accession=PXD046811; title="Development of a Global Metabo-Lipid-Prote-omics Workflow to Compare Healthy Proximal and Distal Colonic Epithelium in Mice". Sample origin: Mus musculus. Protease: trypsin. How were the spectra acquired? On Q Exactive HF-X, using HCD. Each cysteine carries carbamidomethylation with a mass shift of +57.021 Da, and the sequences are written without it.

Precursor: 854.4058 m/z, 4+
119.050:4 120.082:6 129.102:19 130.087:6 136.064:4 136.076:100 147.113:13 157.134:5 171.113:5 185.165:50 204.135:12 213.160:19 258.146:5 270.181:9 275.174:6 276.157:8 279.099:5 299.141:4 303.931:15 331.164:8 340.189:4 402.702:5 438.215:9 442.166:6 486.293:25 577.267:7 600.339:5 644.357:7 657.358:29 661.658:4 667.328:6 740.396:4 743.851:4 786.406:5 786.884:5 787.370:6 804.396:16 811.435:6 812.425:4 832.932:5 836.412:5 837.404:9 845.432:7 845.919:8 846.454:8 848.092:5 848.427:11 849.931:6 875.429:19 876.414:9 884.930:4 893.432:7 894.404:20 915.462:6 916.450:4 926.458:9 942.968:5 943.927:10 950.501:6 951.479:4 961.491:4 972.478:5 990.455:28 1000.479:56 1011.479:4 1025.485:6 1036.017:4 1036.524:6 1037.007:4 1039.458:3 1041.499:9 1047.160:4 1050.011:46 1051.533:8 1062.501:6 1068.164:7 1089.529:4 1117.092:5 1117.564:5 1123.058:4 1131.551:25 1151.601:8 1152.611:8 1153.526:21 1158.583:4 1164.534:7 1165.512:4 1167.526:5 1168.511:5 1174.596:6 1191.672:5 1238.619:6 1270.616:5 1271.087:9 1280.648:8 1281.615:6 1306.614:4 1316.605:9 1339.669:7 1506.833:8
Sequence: VITNFNSAHDTDRNLSVDVYYDAM(ox)GNPLEK [90%]
Error: +3.1 ppm; Bond coverage: 14 of 29; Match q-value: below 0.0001; Organism: Mus musculus; Neutral mass: 3413.594 Da
Annotated peaks: imm. F 120.082 | y1-H2O 129.102 | y1-NH3 130.087 | imm. Y 136.076 | y1 147.113 | a2 185.165 | b2 213.160 | y2-H2O 258.146 | y2 276.157 | int YD 279.099 | int PLE 340.189 | y7++ 402.702 | y8++ 438.215 | int YYD 442.166 | y4 486.293 | y10++ 577.267 | y5 600.339 | y6 657.358 | b18+++ 667.328 | y7-CH4SO 740.396 | y7-NH3 787.370 | y7 804.396 | y8-CH4SO 811.435 | y8 875.429 | b16-NH3++ 884.930 | b16++ 893.432 | y9-CH4SO 926.458 | b17++ 942.968 | y9 990.455 | b18++ 1000.479 | b19-NH3++ 1041.499 | b28+++ 1047.160 | b19++ 1050.011 | y28+++ 1068.164 | y10-CH4SO 1089.529 | b20++ 1131.551 | y10 1153.526 | y11 1316.605